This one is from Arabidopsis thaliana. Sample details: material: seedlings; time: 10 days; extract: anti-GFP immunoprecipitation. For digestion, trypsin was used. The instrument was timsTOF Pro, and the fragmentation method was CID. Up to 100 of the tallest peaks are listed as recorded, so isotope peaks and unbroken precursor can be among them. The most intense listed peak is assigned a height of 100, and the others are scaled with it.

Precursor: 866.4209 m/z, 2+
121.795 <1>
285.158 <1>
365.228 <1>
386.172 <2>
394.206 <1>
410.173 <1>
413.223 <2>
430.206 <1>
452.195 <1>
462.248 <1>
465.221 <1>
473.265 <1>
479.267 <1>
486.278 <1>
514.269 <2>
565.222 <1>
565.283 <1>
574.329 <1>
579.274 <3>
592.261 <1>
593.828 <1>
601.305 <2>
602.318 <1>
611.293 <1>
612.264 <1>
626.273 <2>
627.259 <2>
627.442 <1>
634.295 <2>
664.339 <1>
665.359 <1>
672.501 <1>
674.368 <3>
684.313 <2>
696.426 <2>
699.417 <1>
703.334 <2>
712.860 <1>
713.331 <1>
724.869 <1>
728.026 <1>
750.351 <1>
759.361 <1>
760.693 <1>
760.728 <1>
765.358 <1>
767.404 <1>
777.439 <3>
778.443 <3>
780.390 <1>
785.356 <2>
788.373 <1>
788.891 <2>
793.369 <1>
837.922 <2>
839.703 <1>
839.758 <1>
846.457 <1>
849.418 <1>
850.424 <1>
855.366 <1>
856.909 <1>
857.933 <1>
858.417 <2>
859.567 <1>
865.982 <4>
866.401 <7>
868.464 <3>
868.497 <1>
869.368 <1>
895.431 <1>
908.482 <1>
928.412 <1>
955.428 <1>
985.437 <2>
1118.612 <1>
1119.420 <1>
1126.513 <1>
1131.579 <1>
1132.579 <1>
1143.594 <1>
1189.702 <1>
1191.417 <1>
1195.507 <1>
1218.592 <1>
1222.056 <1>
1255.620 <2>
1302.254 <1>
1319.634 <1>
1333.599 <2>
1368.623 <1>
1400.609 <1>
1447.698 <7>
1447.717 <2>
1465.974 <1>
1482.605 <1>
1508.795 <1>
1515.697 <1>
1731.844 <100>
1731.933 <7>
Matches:
1. GVQGATSH[Carbamidomethyl]C[Carbamidomethyl]LGQNFAK [low]
Precursor neutral mass: 1730.827 Da
Peaks accounted for:
mz,ion
365.228,y(3)
479.267,y(4)
664.339,y(6)
777.439,y(7)
1218.592,y(10)
1319.634,y(11)
1447.698,y(13)
788.373,y(14)(2+)
837.922,y(15)(2+)
285.158,b(3)
413.223,b(5)
514.269,b(6)
601.305,b(7)
955.428,b(9)
684.313,b(13)(2+)
793.369,b(15)(2+)
462.248,y(4)-NH3
1731.844,parent